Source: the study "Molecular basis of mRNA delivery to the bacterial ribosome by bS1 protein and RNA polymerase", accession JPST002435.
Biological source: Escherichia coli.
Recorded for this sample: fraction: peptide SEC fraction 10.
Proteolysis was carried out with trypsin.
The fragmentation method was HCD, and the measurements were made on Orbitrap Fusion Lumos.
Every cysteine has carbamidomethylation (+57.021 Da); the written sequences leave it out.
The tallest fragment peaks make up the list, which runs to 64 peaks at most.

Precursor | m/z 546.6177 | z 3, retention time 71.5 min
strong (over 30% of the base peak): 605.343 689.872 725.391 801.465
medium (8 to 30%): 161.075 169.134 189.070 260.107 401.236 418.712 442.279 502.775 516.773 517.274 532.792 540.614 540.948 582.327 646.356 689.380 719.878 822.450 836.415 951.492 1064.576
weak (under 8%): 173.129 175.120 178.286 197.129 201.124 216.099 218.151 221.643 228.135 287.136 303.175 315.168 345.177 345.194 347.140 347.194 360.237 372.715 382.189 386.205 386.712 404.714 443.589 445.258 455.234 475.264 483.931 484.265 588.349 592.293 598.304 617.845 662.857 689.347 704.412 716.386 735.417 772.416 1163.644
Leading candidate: GMASGAVIESFLDKGR
Confidence: almost certain, 99%
Other candidates: nothing close
Mods: none; Elemental formula: C70H116N20O23S; Theoretical neutral mass: 1636.8243 Da; Mass error: +4.3 ppm; Species: Escherichia coli; Neutral mass: 1636.831 Da
Fragment matches:
161.08 a(2)
175.12 y(1)
189.07 b(2)
216.10 int ASG
228.14 int GAV
260.11 b(3)
287.14 int ASGA
315.17 int SGAV
347.14 b(4)
360.24 y(3)
475.26 y(4)
483.93 y(14)^3
484.27 y(14)^3 isotope
532.79 y(9)^2
540.61 p-H2O^3
540.95 p-H2O^3 isotope
582.33 y(10)^2
588.35 y(5)
617.85 y(11)^2
646.36 y(12)^2
689.87 y(13)^2
716.39 y(14)-H2O^2
725.39 y(14)^2
735.42 y(6)
822.45 y(7)
951.49 y(8)
1064.58 y(9)
1163.64 y(10)
Apparently also in the isolation window: FPHPPLM(ox)PVYPVAR, 3+, precursor 546.30. Ions: b(3) 382.19, y(4) 442.28, y(5) 605.34, b(6) 689.38, y(6) 704.41, y(7) 801.47, b(7) 836.42